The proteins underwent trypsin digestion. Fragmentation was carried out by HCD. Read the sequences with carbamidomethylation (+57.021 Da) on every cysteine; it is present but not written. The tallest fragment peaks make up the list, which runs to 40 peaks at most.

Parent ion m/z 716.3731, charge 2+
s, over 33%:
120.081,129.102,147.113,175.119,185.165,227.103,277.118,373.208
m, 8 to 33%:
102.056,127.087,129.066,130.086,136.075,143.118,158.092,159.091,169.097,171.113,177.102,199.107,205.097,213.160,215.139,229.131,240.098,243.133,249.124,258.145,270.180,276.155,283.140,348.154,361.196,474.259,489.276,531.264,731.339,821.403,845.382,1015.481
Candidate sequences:
1) LVGFGINAENNQR, probability 99%
Share of listed intensity explained: 32%
Bonds covered: 7 of 12
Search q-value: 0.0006
Peak assignments: 102.056 imm E, 120.081 imm F, 158.092 y1-NH3, 175.119 y1, 185.165 a2, 213.160 b2, 270.180 b3, 531.264 y4, 731.339 y6, 845.382 y7, 1015.481 y9